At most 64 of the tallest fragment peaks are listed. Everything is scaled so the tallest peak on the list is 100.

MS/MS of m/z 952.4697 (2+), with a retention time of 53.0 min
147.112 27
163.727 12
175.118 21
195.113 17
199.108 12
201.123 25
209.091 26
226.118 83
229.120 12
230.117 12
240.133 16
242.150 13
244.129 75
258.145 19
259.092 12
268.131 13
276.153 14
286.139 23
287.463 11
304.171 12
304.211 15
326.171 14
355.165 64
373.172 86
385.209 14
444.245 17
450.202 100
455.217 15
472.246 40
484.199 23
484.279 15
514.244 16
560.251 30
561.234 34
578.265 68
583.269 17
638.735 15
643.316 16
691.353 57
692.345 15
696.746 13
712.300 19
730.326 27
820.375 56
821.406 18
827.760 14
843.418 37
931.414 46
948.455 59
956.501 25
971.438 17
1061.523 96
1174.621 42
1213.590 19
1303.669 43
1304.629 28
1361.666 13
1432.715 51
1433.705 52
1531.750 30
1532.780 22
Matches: {"DKEVEELLQEIQC[Propionamide]EK": "probable, 90%"}
Modifications: propionamide on C13
Chemical formula: C80H134N20O31S
Theoretical neutral mass: 1902.9245 Da
Precursor error: +0.2 ppm
Backbone bonds with an ion: 13 of 14
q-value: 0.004
Protein match: Outer dense fiber protein 2 (ODF2, Q5BJF6)
Neutral mass: 1902.925 Da
Stretches of unproven order: D1-K2
Ion assignments: 147.11 y1 | 276.15 y2 | 450.20 y3 | 578.27 y4 | 691.35 y5 | 820.38 y6 | 948.46 y7 | 1061.52 y8 | 1174.62 y9 | 1303.67 y10 | 1432.72 y11 | 1531.75 y12 | 244.13 b2 | 373.17 b3 | 472.25 b4 | 730.33 b6 | 843.42 b7 | 956.50 b8 | 1213.59 b10 | 258.15 y2-H2O | 560.25 y4-H2O | 561.23 y4-NH3 | 931.41 y7-NH3 | 643.32 y10-H2O²⁺ | 226.12 b2-H2O | 355.17 b3-H2O | 455.22 b4-NH3 | 583.27 b5-H2O | 444.25 a4 | 201.12 EV-CO internal | 229.12 EV internal | 242.15 LQ internal | 259.09 EE internal | 484.28 ELLQ internal

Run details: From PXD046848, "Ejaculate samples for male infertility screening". Source species: Homo sapiens. Sample details: material: spermatozoa; clinical group: healthy normozoospermic fertile. Digested with trypsin. The measurements were made on Q Exactive HF.